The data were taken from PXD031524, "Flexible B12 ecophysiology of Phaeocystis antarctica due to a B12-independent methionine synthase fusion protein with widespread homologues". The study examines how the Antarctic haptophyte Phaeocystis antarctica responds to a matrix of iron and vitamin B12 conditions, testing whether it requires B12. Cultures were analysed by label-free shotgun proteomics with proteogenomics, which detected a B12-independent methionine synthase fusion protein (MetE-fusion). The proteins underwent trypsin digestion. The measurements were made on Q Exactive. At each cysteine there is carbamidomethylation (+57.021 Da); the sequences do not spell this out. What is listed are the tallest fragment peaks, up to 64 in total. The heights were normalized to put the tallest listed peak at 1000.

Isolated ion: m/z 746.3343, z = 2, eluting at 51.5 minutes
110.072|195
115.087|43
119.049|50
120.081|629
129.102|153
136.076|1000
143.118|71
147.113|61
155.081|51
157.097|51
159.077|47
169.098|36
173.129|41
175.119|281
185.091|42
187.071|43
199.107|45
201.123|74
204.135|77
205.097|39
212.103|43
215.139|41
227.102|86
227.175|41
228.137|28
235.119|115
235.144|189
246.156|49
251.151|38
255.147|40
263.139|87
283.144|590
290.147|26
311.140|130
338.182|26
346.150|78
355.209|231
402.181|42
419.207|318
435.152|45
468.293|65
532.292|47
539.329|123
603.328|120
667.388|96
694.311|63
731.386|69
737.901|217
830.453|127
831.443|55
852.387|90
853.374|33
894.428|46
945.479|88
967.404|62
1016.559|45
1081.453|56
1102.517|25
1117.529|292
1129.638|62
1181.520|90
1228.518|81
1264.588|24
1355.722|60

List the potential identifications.
YFGDDYQALPM[Oxidation]R
Chance of being right: 99%

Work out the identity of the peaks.
175.119 [y1], 419.207 [y3], 532.292 [y4], 603.328 [y5], 731.386 [y6], 1181.520 [y10], 311.140 [b2], 355.209 [y3-CH4SO], 402.181 [y3-NH3], 468.293 [y4-CH4SO], 539.329 [y5-CH4SO], 667.388 [y6-CH4SO], 830.453 [y7-CH4SO], 945.479 [y8-CH4SO], 1117.529 [y10-CH4SO], 1264.588 [y11-CH4SO], 283.144 [a2], 205.097 [internal-FG], 435.152 [internal-FGDD], 120.081 [immonium F], 136.076 [immonium Y]
Probable co-eluting peptide: VYFNDGTGAFEDR, 2+, precursor 745.83. Ions: 263.139 [b2], 290.147 [y2], 694.311 [y6], 852.387 [y8], 1081.453 [y10], 1228.518 [y11]